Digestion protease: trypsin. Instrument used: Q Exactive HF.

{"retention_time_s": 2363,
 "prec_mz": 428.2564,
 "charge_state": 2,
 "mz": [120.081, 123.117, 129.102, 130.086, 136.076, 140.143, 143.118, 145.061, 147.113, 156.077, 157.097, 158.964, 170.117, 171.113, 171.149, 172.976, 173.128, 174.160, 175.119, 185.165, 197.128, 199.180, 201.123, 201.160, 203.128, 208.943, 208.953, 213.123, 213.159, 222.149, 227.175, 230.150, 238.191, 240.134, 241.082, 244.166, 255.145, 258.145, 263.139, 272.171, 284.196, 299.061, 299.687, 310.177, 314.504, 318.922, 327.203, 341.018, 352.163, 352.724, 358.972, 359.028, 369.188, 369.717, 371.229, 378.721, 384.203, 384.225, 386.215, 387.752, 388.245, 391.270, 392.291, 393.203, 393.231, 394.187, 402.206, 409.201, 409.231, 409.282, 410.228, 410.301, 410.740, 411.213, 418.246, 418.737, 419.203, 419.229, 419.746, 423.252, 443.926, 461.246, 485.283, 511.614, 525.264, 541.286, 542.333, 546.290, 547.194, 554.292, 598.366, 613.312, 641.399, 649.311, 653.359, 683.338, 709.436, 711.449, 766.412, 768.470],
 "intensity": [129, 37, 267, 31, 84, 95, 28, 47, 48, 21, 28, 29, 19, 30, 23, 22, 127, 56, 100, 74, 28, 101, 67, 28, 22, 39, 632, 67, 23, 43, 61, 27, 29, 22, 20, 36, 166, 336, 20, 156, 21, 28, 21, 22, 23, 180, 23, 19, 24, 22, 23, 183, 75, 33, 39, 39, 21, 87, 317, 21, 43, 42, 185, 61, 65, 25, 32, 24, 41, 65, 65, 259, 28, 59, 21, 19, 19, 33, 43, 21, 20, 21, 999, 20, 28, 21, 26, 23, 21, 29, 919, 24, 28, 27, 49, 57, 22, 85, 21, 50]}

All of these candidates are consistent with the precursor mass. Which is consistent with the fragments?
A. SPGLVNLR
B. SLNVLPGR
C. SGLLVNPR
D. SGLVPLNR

C, namely SGLLVNPR. Matched ions (b and y): 2 for A, 3 for B, 11 for C and 7 for D.

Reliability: firm
Fragment matches:
y1: 175.119
y2: 272.171
y3: 386.215
y4: 485.283
y5: 598.366
y5++: 299.687
y6: 711.449
y7: 768.470
b2: 145.061
b3: 258.145
b4: 371.229
y2-NH3: 255.145
y3-NH3: 369.188
b3-H2O: 240.134
a3: 230.150
p-NH3++: 419.746
GL-CO internal: 143.118
GL internal: 171.113
LV-CO internal: 185.165
LL-CO internal: 199.180
LV internal: 213.159
LL internal: 227.175
GLL internal: 284.196
LVN internal: 327.203